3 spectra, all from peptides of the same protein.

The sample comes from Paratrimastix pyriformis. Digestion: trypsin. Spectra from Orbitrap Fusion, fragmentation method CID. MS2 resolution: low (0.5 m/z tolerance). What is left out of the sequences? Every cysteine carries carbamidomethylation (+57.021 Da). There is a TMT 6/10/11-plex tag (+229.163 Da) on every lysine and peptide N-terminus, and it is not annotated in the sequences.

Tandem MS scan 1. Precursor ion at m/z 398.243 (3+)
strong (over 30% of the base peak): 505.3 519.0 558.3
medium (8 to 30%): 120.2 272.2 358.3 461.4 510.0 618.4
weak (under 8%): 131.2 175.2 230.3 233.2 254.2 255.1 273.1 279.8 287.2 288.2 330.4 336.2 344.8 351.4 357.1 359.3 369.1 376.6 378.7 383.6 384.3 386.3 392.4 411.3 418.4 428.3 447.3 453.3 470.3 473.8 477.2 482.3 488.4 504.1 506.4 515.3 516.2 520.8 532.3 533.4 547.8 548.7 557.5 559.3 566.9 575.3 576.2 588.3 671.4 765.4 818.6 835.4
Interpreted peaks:
  120.2 F immonium
  175.2 y1
  254.2 y2-H2O
  272.2 y2
  358.3 b1
  359.3 b1 isotope
  411.3 y3-NH3
  418.4 y6 2+
  461.4 b5 2+
  505.3 b2
  506.4 b2 isotope
  510.0 b6 2+
  558.3 y4-NH3
  559.3 y4-NH3 isotope
  575.3 y4
  576.2 y4 isotope
  618.4 b3
  671.4 y5-NH3
  765.4 b4
Best match: QFLFRPR
Assignment confidence: secure, 99%

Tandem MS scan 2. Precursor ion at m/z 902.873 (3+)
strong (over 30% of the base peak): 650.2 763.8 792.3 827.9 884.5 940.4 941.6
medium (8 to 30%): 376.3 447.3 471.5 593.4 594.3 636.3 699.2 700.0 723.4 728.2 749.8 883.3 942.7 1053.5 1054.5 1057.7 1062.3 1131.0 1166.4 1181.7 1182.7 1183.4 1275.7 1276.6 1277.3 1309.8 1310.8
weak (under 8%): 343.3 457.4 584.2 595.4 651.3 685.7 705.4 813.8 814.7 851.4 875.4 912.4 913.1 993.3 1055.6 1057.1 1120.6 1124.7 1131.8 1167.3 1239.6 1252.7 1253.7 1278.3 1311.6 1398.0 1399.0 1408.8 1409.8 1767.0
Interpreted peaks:
  343.3 b1
  376.3 y1
  447.3 y2
  471.5 b5 2+ or b3
  584.2 b4
  593.4 b7 2+
  594.3 y3
  595.4 y3 isotope
  650.2 b8 2+
  700.0 b9 2+
  723.4 y4
  728.2 b10 2+
  763.8 b11 2+
  792.3 b12 2+
  827.9 b13 2+
  883.3 y5 or y15 2+
  884.5 b14 2+
  912.4 b15 2+
  940.4 y6
  1053.5 y7
  1054.5 y7 isotope
  1057.1 b17 2+
  1062.3 y16 2+
  1124.7 y8
  1131.0 b18 2+
  1166.4 b19 2+
  1181.7 y9
  1252.7 y10
  1309.8 y11
  1310.8 y11 isotope
  1398.0 b9
  1399.0 b9 isotope
  1408.8 y12
  1409.8 y12 isotope
  1767.0 b14
Best match: LGALKPFLVGAGALGCEFAK
Assignment confidence: secure, 99%

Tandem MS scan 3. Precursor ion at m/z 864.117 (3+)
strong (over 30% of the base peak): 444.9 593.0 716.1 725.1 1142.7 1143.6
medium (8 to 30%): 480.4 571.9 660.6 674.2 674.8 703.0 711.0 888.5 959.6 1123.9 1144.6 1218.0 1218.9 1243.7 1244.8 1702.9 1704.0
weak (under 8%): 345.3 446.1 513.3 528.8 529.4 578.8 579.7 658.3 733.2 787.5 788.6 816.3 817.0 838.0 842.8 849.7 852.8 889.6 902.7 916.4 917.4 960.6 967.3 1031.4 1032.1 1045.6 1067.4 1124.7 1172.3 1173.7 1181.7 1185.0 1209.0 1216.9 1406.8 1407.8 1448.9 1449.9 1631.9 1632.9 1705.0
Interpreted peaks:
  444.9 b4 2+
  480.4 b5 2+
  529.4 y5
  571.9 y10 2+
  593.0 b7 2+
  658.3 y6
  674.8 b8 2+
  716.1 b9-H2O 2+
  725.1 b9 2+
  787.5 y7
  788.6 y7 isotope
  838.0 b11 2+
  888.5 b4
  889.6 b4 isotope
  902.7 b12 2+
  916.4 y8
  959.6 b5
  960.6 b5 isotope
  967.3 b13 2+
  1045.6 y9
  1067.4 b15 2+
  1123.9 y18 2+ or b16 2+
  1124.7 y10-H2O
  1142.7 y10
  1143.6 y10 isotope
  1209.0 b18 2+
  1243.7 y11
  1406.8 y12
  1407.8 y12 isotope
  1448.9 b9
  1449.9 b9 isotope
  1631.9 y14
  1632.9 y14 isotope
  1702.9 y15
  1704.0 y15 isotope
Best match: DKADAPQYTPEEEEALVAR
Assignment confidence: secure, 99%

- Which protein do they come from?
  Ubiquitin-activating enzyme E1 1 (PAPYR_214, A0ABQ8UWM5).

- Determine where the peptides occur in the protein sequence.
  LGALKPFLVGAGALGCEFAK (481-500), QFLFRPR (532-538), DKADAPQYTPEEEEALVAR (845-863).

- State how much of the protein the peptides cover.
  Covered residues: 46/1119 (4%).